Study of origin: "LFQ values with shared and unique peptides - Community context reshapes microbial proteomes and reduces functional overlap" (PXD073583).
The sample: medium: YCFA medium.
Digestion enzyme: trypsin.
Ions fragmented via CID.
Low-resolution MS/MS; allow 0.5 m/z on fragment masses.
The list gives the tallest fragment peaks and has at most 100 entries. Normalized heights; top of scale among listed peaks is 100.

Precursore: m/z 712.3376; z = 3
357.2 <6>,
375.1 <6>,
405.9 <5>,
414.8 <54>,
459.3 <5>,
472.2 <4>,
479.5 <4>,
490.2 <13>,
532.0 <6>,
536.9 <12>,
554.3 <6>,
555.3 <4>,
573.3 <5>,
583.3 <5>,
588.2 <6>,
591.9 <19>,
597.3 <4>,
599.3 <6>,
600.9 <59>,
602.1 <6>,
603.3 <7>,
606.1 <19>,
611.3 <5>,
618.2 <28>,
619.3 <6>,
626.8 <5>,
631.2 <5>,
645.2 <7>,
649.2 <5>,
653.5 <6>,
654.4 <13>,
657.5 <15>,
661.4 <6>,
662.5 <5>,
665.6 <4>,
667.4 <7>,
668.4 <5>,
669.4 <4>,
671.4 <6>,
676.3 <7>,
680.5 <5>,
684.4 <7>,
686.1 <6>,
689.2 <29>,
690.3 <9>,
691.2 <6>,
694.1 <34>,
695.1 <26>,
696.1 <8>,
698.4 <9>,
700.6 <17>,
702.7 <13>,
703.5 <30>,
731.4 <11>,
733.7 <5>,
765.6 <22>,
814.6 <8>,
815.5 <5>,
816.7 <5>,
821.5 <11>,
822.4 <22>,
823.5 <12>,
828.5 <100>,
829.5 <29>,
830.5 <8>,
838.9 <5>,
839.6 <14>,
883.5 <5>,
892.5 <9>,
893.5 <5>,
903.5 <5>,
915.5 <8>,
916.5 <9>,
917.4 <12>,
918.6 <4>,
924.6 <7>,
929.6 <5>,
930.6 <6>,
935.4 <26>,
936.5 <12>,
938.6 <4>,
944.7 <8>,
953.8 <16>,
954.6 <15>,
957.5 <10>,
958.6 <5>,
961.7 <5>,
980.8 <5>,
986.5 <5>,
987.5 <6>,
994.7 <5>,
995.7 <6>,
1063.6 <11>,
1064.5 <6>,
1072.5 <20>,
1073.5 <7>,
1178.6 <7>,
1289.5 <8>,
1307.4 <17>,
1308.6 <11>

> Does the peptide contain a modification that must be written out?
Negative.

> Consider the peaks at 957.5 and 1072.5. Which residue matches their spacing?
Delta = 115.0; match: aspartate (D) (residue mass 115.0).

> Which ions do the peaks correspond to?
- y(3) +SLR, 375.1
- y(4) +D, 490.2
- y(5) +Q, 618.2
- y(6) +L, 731.4
- y(7) +P, 828.5
- y(7)^2, 414.8
- y(8) +E, 957.5
- y(9) +D, 1072.5
- y(9)^2, 536.9
- y(10)^2 +Q, 600.9
- y(11)^2 +I, 657.5
- y(13)^2 +TD, 765.6
- y(14)^2 +F, 838.9
- y(15)^2 +E, 903.5
- y(16)^2 +T, 953.8
- b(5), 606.1
- b(7) +TD, 822.4
- b(8) +I, 935.4
- b(9) +Q, 1063.6
- b(10) +D, 1178.6
- b(11) +E, 1307.4
- b(11)^2, 654.4
- b(12)^2 +P, 702.7
- y(3)-H2O, 357.2
- y(4)-H2O, 472.2
- y(10)-H2O^2, 591.9
- b(5)-H2O, 588.2
- b(6)-H2O, 689.2
- b(8)-H2O, 917.4
- b(11)-H2O, 1289.5
- b(12)-H2O^2, 694.1
- b(14)-H2O^2, 814.6
- b(16)-H2O^2, 915.5
- y(5) isotope, 619.3
- b(6)-H2O isotope, 690.3
- y(7) isotope, 829.5
- b(8)-H2O isotope, 918.6
- b(8) isotope, 936.5
- y(8) isotope, 958.6
- b(9) isotope, 1064.5
- y(9) isotope, 1073.5
- b(11) isotope, 1308.6

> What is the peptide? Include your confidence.
- VETEFTDIQDEPLQDSLR (90%)

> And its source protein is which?
Zinc-ribbon domain-containing protein (SAMN02745229_03601, A0A1M6DWX7, Butyrivibrio fibrisolvens), residues 406 to 423.

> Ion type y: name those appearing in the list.
y3, y4, y5, y6, y7, y8, y9, y10, y11, y13, y14, y15 and y16.